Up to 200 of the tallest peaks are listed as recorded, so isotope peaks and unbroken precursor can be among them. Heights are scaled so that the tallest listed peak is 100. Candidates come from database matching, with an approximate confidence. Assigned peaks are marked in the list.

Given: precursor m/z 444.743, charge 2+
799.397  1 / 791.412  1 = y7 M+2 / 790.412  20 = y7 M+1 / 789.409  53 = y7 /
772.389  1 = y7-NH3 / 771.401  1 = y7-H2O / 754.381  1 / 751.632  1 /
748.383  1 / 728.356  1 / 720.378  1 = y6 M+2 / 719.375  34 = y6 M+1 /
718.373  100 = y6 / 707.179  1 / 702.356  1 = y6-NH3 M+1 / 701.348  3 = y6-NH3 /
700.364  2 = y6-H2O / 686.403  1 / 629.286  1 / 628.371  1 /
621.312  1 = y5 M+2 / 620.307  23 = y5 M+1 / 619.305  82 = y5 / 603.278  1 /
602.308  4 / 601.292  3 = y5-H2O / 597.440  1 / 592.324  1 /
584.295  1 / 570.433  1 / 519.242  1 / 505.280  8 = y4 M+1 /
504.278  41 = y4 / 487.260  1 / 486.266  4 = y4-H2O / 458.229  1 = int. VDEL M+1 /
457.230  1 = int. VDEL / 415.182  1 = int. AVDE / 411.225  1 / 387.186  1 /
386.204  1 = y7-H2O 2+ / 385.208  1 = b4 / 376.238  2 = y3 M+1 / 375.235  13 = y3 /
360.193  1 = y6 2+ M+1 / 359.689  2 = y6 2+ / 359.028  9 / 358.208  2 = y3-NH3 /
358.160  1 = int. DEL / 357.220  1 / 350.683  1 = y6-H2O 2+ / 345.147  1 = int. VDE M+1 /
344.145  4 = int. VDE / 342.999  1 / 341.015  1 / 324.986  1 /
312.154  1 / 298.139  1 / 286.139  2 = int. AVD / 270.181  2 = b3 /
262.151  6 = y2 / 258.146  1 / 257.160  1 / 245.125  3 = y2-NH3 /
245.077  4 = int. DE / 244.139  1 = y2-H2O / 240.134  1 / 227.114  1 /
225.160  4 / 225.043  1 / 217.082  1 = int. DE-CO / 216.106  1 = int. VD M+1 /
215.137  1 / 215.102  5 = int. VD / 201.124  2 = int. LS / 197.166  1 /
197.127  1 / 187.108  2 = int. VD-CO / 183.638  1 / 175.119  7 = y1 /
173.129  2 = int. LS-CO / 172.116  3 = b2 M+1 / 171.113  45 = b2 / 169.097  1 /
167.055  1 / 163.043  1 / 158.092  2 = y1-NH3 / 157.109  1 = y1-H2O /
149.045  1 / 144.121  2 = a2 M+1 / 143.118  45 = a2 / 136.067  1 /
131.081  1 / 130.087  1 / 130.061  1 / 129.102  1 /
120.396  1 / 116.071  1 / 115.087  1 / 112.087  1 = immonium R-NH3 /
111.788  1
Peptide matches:
* VAVDELSR	99%
Molecular formula: C37H65N11O14; Explained intensity: 94%; Cleavages seen: 7 of 7; Protein's organism: Homo sapiens; Residues the ladder does not order: none

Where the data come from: Species sampled: Homo sapiens. Fragmentation technique: HCD.